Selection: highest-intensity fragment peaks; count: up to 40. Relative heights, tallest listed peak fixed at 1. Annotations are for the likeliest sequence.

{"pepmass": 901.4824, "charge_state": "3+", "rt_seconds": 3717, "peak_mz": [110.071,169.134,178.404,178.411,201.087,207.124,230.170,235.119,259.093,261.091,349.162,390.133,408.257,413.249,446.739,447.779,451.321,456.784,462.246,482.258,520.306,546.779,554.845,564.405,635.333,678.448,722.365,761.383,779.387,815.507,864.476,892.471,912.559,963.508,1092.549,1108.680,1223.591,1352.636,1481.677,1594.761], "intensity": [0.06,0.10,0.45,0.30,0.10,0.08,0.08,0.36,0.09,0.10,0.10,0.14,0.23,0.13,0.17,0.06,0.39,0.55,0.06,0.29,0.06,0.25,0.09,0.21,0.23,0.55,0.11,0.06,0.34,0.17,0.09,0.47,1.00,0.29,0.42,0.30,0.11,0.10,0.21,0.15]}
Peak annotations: 110.071 = imm. H, 201.087 = internal AE, 207.124 = internal PH-CO, 235.119 = internal PH, 259.093 = internal EE, 261.091 = internal EM, 349.162 = internal PHN, 390.133 = internal EME, 408.257 = y4++, 451.321 = y1, 456.784 = y5++, 462.246 = internal PHNI, 520.306 = b2, 554.845 = y7++, 564.405 = y2, 635.333 = b3, 678.448 = y3, 722.365 = b4, 761.383 = b5-H2O, 779.387 = b5, 815.507 = y4, 864.476 = a6, 892.471 = b6, 912.559 = y5, 963.508 = b7, 1092.549 = b8, 1108.680 = y7, 1223.591 = b9, 1352.636 = b10, 1481.677 = b11, 1594.761 = b12
Putative peptide: (+304.21)-SQDSGIAEMEELPVPHNIK(+304.21) (prob. 99%)
Monoisotopic mass: 2701.4242 Da
Bonds covered: 16 of 18
Source protein: Phytanoyl-CoA hydroxylase-interacting protein-like (PHYHIPL, Q96FC7)
Residues: 39-57
Species: Homo sapiens
Observed mass: 2701.425 Da
Order not shown by the fragments: S1-Q2, P13-V14

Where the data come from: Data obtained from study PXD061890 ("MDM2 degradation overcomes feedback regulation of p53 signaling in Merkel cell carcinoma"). The material is from Homo sapiens. Protease: trypsin. MS instrument: Orbitrap Fusion Lumos | fragmentation: HCD.